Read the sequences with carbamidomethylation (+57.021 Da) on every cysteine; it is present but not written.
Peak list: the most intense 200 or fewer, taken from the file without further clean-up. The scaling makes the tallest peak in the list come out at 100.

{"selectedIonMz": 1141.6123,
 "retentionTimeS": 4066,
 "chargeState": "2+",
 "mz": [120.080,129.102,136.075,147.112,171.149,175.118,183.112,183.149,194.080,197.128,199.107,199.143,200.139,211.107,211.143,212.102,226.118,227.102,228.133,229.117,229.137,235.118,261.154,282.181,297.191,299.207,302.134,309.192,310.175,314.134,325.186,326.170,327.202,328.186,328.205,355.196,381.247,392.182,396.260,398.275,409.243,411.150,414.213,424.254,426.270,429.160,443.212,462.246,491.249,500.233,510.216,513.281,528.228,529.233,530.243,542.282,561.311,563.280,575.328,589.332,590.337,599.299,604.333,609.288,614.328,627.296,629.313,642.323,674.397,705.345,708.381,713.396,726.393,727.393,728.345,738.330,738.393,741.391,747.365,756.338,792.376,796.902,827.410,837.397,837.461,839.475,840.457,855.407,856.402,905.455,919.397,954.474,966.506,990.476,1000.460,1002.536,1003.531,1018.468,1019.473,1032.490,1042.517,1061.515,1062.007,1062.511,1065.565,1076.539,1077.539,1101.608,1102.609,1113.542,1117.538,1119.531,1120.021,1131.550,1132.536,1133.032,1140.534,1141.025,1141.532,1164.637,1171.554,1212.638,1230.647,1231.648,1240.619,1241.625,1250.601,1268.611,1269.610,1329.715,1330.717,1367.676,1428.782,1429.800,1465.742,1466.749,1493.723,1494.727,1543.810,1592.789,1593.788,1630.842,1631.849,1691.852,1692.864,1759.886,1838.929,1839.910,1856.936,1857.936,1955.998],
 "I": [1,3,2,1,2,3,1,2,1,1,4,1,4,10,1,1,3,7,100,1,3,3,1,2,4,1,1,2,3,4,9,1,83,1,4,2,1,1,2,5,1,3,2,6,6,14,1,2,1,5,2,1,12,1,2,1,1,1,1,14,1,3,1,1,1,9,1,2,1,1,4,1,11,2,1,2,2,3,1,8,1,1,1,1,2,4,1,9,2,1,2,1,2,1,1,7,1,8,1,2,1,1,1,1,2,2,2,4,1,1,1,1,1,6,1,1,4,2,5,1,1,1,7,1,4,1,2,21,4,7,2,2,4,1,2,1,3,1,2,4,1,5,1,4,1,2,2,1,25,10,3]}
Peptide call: VQVVPESDVVEVYLHPGAVVF (very strong, 99%)
Modifications: none
Molecular formula: C107H164N24O31
Matched intensity: 68%
Cleavages seen: 14 of 20
Protein match: Mitochondrial inner membrane m-AAA protease component paraplegin (SPG7, Q9UQ90)
Residues: 183-203
Precursor neutral mass: 2281.210 Da
Residues whose order the peaks leave open: V1-Q2, P16-F21
Fragment ions:
120.080 → F immonium
136.075 → Y immonium
171.149 → internal VV-CO
197.128 → internal VP
199.107 → internal PE-CO
199.143 → internal VV
200.139 → a_2
211.107 → b_2-NH3
226.118 → internal PGA
227.102 → internal PE
228.133 → b_2
229.117 → internal VE
229.137 → b_2 isotope
235.118 → internal HP
299.207 → a_3
302.134 → internal SDV
309.192 → b_3-H2O
310.175 → b_3-NH3
314.134 → internal PES
325.186 → internal PGAV
326.170 → internal VPE
327.202 → b_3
328.186 → internal VVE
328.205 → b_3 isotope
392.182 → internal EVY
398.275 → a_4
409.243 → b_4-NH3
414.213 → internal YLH
424.254 → internal QVVP
426.270 → b_4
429.160 → internal PESD
443.212 → internal DVVE
491.249 → internal VEVY
513.281 → internal VYLH
528.228 → internal PESDV
529.233 → internal PESDV isotope
589.332 → y_6
590.337 → y_6 isotope
627.296 → internal PESDVV
726.393 → y_7
727.393 → y_7 isotope
837.397 → b_8-NH3
839.475 → y_8
1002.536 → y_9
1003.531 → y_9 isotope
1101.608 → y_10
1102.609 → y_10 isotope
1212.638 → y_11-H2O
1230.647 → y_11
1231.648 → y_11 isotope
1329.715 → y_12
1330.717 → y_12 isotope
1428.782 → y_13
1543.810 → y_14
1630.842 → y_15
1631.849 → y_15 isotope
1759.886 → y_16
1838.929 → y_17-H2O
1856.936 → y_17
1857.936 → y_17 isotope
1955.998 → y_18

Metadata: Species of origin: Homo sapiens. Conditions of this sample: clinical group: histologically normal; time: fetal; material: testis; extract: basic reversed-phase peptide fractionation; method: basic reversed-phase fractionation, LTQ Orbitrap Elite; fraction: 28. Fragmentation technique: HCD.